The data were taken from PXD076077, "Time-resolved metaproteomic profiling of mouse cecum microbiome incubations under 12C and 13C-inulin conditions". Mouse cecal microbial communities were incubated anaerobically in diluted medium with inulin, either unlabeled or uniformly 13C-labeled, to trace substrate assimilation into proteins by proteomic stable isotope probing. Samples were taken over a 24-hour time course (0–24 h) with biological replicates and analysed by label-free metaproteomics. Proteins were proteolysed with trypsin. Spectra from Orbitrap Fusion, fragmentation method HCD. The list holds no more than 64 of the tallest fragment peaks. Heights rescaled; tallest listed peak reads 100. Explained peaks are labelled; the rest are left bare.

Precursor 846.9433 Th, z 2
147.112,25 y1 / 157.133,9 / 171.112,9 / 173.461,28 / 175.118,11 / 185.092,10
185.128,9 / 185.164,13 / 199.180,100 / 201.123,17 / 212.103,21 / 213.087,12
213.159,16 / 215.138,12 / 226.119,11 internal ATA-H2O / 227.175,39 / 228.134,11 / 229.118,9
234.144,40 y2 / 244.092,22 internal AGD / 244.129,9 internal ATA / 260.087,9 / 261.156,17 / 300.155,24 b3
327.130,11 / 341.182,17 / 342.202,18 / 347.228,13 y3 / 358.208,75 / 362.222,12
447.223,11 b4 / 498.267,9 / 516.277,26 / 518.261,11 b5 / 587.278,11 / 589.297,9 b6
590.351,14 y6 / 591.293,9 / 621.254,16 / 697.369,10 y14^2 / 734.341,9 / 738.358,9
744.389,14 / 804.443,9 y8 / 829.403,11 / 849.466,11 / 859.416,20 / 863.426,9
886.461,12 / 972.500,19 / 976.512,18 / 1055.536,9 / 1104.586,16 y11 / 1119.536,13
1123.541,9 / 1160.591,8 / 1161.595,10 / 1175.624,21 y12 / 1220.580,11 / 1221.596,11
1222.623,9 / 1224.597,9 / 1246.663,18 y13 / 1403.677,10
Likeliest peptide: ADIFAAGDKVDATAISK, 0.99
Mods: none; Calculated monoisotopic mass: 1691.8730 Da; Precursor error: -0.6 ppm; Bonds covered: 9 of 16; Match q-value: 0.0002; Precursor neutral mass: 1691.872 Da; Order taken from the database: A1-I3, G7-K9, V10-D11, A12-A14
Further peaks fit a co-eluting peptide: LIDQTM(+15.99)IDLDGTPNK [z=2] - 227.175 = b2, 261.156 = y2, 342.202 = b3, 358.208 = y3, 516.277 = y5, 744.389 = y7, 859.416 = y8, 972.500 = y9, 1119.536 = y10, 1220.580 = y11